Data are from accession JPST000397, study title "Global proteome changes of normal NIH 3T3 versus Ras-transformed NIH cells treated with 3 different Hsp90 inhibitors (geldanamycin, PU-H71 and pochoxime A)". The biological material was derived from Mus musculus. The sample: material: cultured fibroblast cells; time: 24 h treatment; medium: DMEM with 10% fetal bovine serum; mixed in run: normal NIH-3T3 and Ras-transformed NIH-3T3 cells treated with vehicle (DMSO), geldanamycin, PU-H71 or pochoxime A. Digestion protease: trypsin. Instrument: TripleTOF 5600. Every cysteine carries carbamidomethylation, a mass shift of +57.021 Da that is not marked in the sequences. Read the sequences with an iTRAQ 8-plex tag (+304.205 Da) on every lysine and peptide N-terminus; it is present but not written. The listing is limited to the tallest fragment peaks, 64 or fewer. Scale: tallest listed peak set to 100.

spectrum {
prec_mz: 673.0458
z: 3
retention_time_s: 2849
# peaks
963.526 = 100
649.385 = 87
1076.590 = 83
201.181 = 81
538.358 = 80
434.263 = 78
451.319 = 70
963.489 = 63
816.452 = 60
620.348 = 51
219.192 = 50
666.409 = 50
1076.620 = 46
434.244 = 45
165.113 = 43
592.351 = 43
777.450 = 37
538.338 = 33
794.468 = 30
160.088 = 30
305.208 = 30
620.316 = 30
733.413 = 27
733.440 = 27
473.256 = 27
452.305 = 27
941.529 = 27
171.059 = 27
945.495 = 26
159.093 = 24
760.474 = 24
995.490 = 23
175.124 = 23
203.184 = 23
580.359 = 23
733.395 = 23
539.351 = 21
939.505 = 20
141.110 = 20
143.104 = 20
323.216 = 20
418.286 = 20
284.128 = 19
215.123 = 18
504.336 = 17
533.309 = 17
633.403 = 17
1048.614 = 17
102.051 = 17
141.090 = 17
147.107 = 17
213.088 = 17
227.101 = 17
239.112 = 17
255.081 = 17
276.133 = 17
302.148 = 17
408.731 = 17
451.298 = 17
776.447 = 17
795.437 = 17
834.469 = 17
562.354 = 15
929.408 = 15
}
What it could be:
* EWLTELFQQSK (99%)
Mods: only the fixed ones; Chemical formula: C79[13C]14H145N21[15N]2O26; Calculated monoisotopic mass: 2016.1142 Da; Precursor mass error: +0.7 ppm; Backbone bonds with an ion: 9 of 10; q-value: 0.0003; From protein: Eukaryotic translation initiation factor 4 gamma 2 (Eif4g2, Q62448); Residues: 687-697; Organism: Mus musculus; Order not fixed by the main ion series: W2-L3
Fragment annotation:
963.526: b(5)
649.385: y(3)-NH3
1076.590: b(6)
538.358: y(2)
434.263: b(1)
451.319: y(1)
816.452: b(4)-H2O
666.409: y(3)
592.351: a(2)
777.450: y(4)-NH3
794.468: y(4)
733.413: b(3)
941.529: y(5)
945.495: b(5)-H2O
159.093: immonium W
276.133: int. FQ
776.447: y(4)-H2O
834.469: b(4)